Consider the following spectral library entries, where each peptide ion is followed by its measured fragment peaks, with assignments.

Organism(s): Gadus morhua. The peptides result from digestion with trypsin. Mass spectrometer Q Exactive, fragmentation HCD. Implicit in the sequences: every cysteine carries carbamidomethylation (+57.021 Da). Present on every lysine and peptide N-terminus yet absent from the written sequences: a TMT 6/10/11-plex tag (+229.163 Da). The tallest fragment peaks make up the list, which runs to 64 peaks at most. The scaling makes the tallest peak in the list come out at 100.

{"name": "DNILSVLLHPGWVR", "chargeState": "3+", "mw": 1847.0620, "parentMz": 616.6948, "mz": [110.07,120.08,125.22,125.24,125.28,136.08,155.08,158.09,159.09,166.06,175.12,177.10,183.11,198.15,223.16,230.17,234.12,235.12,248.18,251.15,257.16,290.19,307.67,341.16,343.21,345.20,364.23,367.20,376.20,376.28,377.24,377.72,386.72,412.23,427.25,440.23,447.31,459.24,460.27,501.04,504.34,506.77,517.29,544.33,572.32,597.31,614.34,685.41,733.39,744.44,751.40,754.43,772.44,825.50,843.51,853.50,864.48,871.51,915.53,977.57,984.59,1097.68,1163.67,1164.67], "rel": [67,10,3,5,6,4,3,3,9,3,17,10,3,4,3,20,3,6,14,4,3,6,4,14,3,5,3,4,4,13,3,10,6,5,4,6,3,23,3,3,3,5,9,13,42,12,100,22,4,4,27,37,43,3,6,20,18,32,7,8,32,8,5,5], "assignment": ["imm(H)","","","","","","internal PG","y1-NH3","imm(W)","","y1","","","","internal LH-CO","whole tag","","internal HP","","internal LH","y2-NH3","","y5^2","internal PGW","","b1","internal LLH","","y6^2","","","","","","","internal PGWV","","b2","y3","","","","y4","a3","b3","y5-NH3","y5","b4","","a5","y6","b5-H2O","b5","","a6","b6-H2O","y7","b6","","y8","b7","b8","y10","y10 isotope"]}
Est. probability: 99%